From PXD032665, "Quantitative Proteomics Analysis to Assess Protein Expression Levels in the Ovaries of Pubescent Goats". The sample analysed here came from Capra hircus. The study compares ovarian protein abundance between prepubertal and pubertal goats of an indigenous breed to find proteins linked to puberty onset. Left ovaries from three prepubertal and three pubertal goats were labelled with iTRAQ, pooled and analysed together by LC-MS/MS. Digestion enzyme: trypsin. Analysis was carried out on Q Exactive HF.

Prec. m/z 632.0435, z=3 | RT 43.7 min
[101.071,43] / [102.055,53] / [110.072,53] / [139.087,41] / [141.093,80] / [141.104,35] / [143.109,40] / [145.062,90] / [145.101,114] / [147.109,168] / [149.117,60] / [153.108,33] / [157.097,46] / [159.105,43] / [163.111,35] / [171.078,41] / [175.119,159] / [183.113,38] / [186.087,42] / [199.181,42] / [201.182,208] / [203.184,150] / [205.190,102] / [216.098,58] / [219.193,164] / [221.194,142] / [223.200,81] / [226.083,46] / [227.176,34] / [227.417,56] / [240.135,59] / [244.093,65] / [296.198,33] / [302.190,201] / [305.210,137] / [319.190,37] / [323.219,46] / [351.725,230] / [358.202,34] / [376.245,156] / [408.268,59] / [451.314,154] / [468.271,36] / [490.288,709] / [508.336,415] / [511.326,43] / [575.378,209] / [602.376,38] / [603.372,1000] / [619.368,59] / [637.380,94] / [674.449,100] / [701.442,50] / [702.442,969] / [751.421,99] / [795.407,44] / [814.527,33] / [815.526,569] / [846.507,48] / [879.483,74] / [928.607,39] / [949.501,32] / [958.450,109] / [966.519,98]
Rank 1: (itraq8)-ANLVLLSGANEGK(itraq8), 99%
Modifications: an iTRAQ 8-plex tag on the N-terminus and an iTRAQ 8-plex tag on K13 | Precursor mass error: -3.1 ppm | Intensity explained: 62% | Bonds covered: 11 of 12
Labelled peaks: 451.314 [y1], 508.336 [y2], 637.380 [y3], 319.190 [y3^2], 751.421 [y4], 879.483 [y6], 966.519 [y7], 376.245 [b1], 490.288 [b2], 603.372 [b3], 702.442 [b4], 815.526 [b5], 928.607 [b6], 619.368 [y3-H2O], 575.378 [a3], 674.449 [a4], 186.087 [int(AN)], 199.181 [int(LL-CO)], 216.098 [int(SGA)], 227.176 [int(LL)], 244.093 [int(NE)], 102.055 [Imm-E], 305.210 [cleaved tag]